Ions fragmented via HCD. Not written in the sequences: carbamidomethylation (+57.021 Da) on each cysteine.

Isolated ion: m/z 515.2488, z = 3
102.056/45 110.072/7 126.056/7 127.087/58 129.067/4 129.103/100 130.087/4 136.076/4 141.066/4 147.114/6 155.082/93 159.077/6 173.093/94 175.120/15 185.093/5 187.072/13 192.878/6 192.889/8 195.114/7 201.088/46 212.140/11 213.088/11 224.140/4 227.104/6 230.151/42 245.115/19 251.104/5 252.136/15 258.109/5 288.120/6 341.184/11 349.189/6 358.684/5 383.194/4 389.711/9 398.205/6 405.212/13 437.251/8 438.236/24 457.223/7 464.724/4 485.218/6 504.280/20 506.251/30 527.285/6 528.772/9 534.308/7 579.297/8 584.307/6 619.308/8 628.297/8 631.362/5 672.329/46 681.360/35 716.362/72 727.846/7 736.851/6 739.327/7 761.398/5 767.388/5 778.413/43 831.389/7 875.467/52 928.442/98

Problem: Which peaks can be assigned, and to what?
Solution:
- 175.120: y(1) +R
- 405.212: y(3) +TE
- 504.280: y(4) +V
- 619.308: y(5) +D
- 716.362: y(6) +P
- 358.684: y(6) 2+
- 831.389: y(7) +D
- 928.442: y(8) +P
- 464.724: y(8) 2+
- 528.772: y(9) 2+ +K
- 579.297: y(10) 2+ +T
- 672.329: y(12) 2+ +GE
- 736.851: y(13) 2+ +E
- 201.088: b(2) +AE
- 258.109: b(3) +G
- 727.846: y(13)-H2O 2+
- 173.093: a(2)
- 288.120: int GET
- 341.184: int KPD
- 438.236: int KPDP
- 102.056: imm. E

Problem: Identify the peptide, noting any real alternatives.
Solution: AEGETKPDPDVTER
Confidence: high
Also possible: -

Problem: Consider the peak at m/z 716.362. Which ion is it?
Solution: Peak at m/z 716.362, assigned y(6): the last 6 residues (PDVTER), charge 1+.